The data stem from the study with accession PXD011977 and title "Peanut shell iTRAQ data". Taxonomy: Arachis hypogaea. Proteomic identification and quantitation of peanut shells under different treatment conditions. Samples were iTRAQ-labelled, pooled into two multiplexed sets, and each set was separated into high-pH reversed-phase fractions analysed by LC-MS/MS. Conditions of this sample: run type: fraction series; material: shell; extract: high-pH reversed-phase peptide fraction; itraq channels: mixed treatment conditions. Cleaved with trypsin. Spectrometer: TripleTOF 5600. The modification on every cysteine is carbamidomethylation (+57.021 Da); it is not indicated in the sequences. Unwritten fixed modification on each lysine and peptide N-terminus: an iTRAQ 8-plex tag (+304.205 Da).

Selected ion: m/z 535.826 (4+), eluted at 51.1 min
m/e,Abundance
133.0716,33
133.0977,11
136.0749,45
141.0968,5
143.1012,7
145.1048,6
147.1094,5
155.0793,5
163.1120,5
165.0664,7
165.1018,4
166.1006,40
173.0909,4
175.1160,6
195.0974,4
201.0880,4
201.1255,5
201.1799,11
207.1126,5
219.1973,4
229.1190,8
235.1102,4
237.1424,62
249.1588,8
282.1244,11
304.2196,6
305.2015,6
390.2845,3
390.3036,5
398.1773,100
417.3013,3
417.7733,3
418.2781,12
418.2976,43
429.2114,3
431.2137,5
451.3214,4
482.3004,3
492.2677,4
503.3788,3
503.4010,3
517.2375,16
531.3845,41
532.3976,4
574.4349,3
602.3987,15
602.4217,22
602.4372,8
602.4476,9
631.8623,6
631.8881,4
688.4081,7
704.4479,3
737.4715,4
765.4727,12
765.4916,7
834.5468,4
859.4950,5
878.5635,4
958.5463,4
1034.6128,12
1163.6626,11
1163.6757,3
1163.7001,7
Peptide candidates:
#1 LLAYLVEAEINKR (almost certain)
Elemental formula: C84[13C]14H166N24[15N]2O26
Theoretical neutral mass: 2139.2877 Da
Backbone bonds with an ion: 10 of 12
Source protein: Pyrophosphate--fructose 6-phosphate 1-phosphotransferase subunit alpha (PFP-ALPHA, A0A445B0R4)
Location: 461-473
Residues the ladder does not order: I10-K12
Marked peaks: [(136.07, "imm(Y)"), (418.30, "b1"), (531.38, "b2"), (602.42, "b3"), (1034.61, "y6"), (765.47, "b4"), (1163.66, "y7"), (688.41, "y9++"), (631.86, "y8++"), (175.12, "y1"), (390.30, "a1"), (878.56, "b5"), (834.55, "y4"), (503.38, "a2"), (417.77, "y4++"), (482.30, "y5++"), (704.45, "y3-NH3")]